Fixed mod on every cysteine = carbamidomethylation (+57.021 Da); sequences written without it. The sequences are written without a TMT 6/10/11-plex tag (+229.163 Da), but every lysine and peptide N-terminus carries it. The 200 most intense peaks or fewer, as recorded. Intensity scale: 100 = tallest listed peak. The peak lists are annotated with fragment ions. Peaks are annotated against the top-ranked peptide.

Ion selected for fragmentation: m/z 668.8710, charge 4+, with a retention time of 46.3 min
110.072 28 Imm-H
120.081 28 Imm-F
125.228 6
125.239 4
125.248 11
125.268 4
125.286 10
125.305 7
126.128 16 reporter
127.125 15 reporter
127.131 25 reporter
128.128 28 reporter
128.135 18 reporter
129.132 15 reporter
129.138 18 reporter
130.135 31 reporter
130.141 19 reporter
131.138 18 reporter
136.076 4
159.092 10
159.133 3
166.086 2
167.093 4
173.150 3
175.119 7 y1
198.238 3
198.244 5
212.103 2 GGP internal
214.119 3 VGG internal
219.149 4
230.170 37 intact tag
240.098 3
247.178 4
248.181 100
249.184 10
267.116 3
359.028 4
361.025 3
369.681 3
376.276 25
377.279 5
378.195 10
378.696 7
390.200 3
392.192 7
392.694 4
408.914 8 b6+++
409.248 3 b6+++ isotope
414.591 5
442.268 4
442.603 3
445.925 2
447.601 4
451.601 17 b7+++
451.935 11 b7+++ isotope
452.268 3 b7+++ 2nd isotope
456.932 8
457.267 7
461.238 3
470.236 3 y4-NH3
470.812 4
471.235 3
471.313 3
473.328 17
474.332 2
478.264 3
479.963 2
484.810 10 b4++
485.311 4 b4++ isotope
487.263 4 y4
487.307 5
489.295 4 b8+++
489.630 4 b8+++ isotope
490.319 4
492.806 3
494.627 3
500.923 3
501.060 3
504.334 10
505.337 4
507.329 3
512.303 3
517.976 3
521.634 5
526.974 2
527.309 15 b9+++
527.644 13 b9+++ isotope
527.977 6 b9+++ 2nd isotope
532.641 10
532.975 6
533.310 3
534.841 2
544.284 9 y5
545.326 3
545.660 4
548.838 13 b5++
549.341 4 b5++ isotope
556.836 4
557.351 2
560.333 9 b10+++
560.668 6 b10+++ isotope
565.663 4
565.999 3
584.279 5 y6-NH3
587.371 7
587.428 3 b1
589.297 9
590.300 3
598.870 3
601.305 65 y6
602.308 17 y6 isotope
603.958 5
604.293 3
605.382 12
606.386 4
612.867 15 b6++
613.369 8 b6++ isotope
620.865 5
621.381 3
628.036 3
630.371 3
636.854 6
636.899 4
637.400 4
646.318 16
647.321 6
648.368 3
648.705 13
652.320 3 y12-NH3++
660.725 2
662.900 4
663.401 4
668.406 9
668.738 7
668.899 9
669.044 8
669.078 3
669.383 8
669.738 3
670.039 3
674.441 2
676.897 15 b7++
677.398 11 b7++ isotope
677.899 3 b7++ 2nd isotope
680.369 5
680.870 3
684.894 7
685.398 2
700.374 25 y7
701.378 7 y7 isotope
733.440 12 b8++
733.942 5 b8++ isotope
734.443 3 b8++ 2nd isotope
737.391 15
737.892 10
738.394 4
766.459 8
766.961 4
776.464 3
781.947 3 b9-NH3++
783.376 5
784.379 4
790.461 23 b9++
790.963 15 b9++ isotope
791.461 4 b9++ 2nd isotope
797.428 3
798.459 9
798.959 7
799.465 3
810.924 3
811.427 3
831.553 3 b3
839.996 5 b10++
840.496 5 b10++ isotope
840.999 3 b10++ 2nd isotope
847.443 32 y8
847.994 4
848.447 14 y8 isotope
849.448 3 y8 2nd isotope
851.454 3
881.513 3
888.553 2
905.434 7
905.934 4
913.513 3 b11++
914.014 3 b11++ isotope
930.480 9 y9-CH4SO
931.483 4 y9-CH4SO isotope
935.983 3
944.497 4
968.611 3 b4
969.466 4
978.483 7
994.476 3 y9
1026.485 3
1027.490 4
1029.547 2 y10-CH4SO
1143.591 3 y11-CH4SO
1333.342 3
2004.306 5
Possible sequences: {"KLMHQQQLNVM[Oxidation]FVGGPNTR": "98%"}
Molecular formula: C111[13C]8H196N32[15N]2O31S2 | Theoretical neutral mass: 2671.4456 Da | Precursor mass error: +3.5 ppm | Explained intensity: 51% | Bonds covered: 15 of 18 | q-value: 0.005 | Observed mass: 2671.455 Da | Cleavage: one end was not made by the enzyme

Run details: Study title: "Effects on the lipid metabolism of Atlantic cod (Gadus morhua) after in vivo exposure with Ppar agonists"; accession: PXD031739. This one is from Gadus morhua. Recorded for this sample: material: liver. The digest was prepared with trypsin. Peptides were fragmented with HCD and the spectra were recorded on Q Exactive.